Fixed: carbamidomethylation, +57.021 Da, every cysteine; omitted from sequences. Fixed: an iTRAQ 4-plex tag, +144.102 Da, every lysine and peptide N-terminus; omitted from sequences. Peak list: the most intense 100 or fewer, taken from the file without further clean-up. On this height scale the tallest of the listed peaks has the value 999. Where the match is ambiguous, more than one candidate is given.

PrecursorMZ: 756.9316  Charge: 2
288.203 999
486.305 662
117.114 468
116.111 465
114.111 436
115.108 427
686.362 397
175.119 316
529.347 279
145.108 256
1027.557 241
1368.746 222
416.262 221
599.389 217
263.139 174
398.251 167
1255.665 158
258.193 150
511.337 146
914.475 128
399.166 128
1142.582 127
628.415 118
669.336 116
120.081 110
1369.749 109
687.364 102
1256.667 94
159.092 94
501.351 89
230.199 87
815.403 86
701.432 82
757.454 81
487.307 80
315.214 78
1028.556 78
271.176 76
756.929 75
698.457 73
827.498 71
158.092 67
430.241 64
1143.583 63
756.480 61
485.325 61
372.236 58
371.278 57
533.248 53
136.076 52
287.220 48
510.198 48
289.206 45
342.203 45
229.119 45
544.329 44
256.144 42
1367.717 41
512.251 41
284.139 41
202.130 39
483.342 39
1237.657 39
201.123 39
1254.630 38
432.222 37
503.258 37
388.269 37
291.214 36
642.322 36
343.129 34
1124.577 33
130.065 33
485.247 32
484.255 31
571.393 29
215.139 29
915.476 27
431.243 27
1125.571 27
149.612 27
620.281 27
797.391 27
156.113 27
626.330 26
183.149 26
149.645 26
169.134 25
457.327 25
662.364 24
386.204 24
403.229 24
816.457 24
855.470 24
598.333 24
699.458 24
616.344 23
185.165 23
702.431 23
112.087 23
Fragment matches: 175.119 = y(1) +R | 288.203 = y(2) +L | 403.229 = y(3) +D | 686.362 = y(5) +PW | 815.403 = y(6) +E | 914.475 = y(7) +V | 1027.557 = y(8) +L | 1142.582 = y(9) +D | 1255.665 = y(10) +L | 258.193 = b(1) +L | 371.278 = b(2) +L | 486.305 = b(3) +D | 599.389 = b(4) +L | 698.457 = b(5) +V | 827.498 = b(6) +E | 158.092 = y(1)-NH3 | 271.176 = y(2)-NH3 | 386.204 = y(3)-NH3 | 669.336 = y(5)-NH3 | 797.391 = y(6)-H2O | 1124.577 = y(9)-H2O | 1237.657 = y(10)-H2O | 230.199 = a(1) | 571.393 = a(4) | 756.929 = precursor++ | 201.123 = int. LD-CO | 229.119 = int. LD | 256.144 = int. PW-CO | 284.139 = int. PW | 342.203 = int. LDL | 399.166 = int. PWD | 512.251 = int. VEPW | 112.087 = immonium R-NH3 | 159.092 = immonium W | 145.108 = cleaved tag | 114.111 = reporter | 115.108 = reporter | 116.111 = reporter | 117.114 = reporter | 289.206 = y(2) isotope | 487.307 = b(3) isotope | 687.364 = y(5) isotope | 699.458 = b(5) isotope | 915.476 = y(7) isotope | 1028.556 = y(8) isotope | 1125.571 = y(9)-H2O isotope | 1143.583 = y(9) isotope | 1256.667 = y(10) isotope
First choice: LLDLVEPWDLR
ID confidence: firm, 99%
Elemental formula: C68[13C]3H113N16[15N]O19; Error: +1.1 ppm; Explained intensity: 69%; Cleavages seen: 9 of 10; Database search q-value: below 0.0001; Protein's organism: Mus musculus; Precursor neutral mass: 1511.849 Da

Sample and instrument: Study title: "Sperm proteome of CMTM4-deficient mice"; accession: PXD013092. Sample origin: Mus musculus. Conditions of this sample: material: sperm; itraq mix: Cmtm4 knockout and wild type. enzyme=trypsin. Mass spectrometer used: Q Exactive.